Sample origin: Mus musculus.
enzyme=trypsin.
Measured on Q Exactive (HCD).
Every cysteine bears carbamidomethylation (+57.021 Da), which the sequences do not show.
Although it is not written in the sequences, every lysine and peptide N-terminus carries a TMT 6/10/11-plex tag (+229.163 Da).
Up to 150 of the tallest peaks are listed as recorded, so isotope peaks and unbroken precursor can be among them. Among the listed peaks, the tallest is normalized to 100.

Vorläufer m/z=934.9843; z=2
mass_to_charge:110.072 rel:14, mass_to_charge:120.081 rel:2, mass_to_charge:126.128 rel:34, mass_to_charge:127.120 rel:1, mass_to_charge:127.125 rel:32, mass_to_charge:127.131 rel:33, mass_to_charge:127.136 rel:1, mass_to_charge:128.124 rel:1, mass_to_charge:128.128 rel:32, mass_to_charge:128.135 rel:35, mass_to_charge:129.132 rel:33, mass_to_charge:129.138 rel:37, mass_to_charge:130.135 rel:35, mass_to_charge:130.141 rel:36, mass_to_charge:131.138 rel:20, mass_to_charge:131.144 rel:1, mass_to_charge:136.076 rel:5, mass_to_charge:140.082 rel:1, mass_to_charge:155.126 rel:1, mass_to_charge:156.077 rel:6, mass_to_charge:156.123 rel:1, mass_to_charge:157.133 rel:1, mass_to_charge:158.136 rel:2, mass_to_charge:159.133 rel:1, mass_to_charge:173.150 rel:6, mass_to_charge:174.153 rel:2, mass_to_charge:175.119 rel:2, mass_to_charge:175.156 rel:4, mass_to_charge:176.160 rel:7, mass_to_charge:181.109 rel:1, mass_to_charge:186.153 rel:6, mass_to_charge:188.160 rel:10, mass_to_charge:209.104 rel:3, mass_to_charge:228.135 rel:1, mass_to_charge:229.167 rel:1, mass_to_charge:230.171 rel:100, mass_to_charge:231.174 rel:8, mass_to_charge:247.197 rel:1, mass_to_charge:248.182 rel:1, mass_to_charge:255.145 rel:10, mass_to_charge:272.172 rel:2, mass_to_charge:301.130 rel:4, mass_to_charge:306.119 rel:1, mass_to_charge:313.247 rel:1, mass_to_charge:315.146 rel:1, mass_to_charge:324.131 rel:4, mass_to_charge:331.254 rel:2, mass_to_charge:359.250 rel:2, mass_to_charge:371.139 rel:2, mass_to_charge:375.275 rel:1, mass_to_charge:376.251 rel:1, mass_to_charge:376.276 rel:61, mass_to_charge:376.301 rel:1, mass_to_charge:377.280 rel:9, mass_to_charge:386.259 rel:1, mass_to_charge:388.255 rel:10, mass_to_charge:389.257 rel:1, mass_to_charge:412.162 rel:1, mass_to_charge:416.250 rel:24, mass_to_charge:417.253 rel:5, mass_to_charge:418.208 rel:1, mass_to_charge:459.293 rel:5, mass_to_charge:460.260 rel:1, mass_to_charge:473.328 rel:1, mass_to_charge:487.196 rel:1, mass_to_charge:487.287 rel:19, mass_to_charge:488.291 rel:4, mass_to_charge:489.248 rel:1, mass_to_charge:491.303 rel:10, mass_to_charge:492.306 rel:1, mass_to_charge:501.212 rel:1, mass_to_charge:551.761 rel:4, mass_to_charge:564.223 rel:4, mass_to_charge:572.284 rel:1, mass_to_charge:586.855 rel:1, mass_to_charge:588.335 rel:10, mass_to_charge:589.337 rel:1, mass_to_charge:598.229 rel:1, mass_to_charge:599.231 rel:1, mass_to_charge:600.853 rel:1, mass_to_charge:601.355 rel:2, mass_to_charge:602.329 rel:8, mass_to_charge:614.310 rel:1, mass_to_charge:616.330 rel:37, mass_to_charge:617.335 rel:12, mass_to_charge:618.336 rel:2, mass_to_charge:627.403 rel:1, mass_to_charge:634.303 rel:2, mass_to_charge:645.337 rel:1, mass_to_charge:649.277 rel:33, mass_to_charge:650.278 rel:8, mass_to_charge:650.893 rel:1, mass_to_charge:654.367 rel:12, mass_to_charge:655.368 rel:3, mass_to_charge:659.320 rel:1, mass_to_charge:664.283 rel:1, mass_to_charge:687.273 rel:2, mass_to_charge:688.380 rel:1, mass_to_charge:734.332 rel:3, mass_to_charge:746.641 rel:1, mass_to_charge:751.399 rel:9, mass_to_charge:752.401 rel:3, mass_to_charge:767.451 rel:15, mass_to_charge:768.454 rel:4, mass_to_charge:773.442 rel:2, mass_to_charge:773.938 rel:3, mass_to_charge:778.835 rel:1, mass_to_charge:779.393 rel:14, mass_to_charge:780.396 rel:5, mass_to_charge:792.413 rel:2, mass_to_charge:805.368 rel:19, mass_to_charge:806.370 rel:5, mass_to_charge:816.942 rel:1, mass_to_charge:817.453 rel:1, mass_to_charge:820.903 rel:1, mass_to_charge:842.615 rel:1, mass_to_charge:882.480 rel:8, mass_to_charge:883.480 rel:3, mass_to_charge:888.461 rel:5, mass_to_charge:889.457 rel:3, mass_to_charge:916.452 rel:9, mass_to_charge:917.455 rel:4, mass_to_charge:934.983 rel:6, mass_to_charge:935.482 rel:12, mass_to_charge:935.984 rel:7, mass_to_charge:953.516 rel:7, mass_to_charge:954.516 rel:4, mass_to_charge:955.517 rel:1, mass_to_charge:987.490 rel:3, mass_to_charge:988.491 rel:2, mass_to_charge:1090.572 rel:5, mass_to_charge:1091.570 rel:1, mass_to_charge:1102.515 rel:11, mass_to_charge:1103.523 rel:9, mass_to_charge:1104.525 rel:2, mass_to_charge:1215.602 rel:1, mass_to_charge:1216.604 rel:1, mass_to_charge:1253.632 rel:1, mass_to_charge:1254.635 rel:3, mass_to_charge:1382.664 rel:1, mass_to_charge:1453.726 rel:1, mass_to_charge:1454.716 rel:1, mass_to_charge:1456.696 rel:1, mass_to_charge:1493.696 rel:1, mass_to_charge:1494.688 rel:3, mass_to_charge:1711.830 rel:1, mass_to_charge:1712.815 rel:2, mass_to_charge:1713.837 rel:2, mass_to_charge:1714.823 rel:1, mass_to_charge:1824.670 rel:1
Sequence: WAEYHADIYDK [99%]
Calculated monoisotopic mass: 1867.9510 Da | Bond coverage: 10 of 10 | From protein: 14 kDa phosphohistidine phosphatase (Phpt1, Q9DAK9) | Location: 48-58 | Measured neutral mass: 1867.954 Da | Order not shown by the fragments: none
Annotation: 376.276 [y1+], 491.303 [y2+], 654.367 [y3+], 767.451 [y4+], 882.480 [y5+], 953.516 [y6+], 1090.572 [y7+], 1253.632 [y8+], 1453.726 [y10+], 416.250 [b1+], 487.287 [b2+], 616.330 [b3+], 779.393 [b4+], 916.452 [b5+], 987.490 [b6+], 1102.515 [b7+], 551.761 [b7++], 1215.602 [b8+], 1493.696 [b10+], 359.250 [y1-NH3+], 388.255 [a1+], 459.293 [a2+], 588.335 [a3+], 751.399 [a4+], 888.461 [a5+], 934.983 [prec++], 181.109 [internal-HA-CO], 209.104 [internal-HA], 301.130 [internal-YH], 324.131 [internal-HAD], 487.196 [internal-YHAD], 501.212 [internal-AEYH], 110.072 [Imm-H], 136.076 [Imm-Y], 230.171 [whole tag], 126.128 [tag reporter], 127.120 [tag reporter], 127.125 [tag reporter], 127.131 [tag reporter], 127.136 [tag reporter], 128.124 [tag reporter], 128.128 [tag reporter], 128.135 [tag reporter], 129.132 [tag reporter], 129.138 [tag reporter], 130.135 [tag reporter], 130.141 [tag reporter], 131.138 [tag reporter], 131.144 [tag reporter], 231.174 [whole tag M+1], 377.280 [y1+ M+1], 389.257 [a1+ M+1], 417.253 [b1+ M+1], 488.291 [b2+ M+1], 492.306 [y2+ M+1], 589.337 [a3+ M+1], 617.335 [b3+ M+1], 618.336 [b3+ M+2], 655.368 [y3+ M+1], 752.401 [a4+ M+1], 768.454 [y4+ M+1], 780.396 [b4+ M+1], 883.480 [y5+ M+1], 889.457 [a5+ M+1], 917.455 [b5+ M+1], 935.482 [prec++ M+1], 935.984 [prec++ M+2], 954.516 [y6+ M+1], 955.517 [y6+ M+2], 988.491 [b6+ M+1], 1091.570 [y7+ M+1], 1103.523 [b7+ M+1], 1104.525 [b7+ M+2], 1216.604 [b8+ M+1]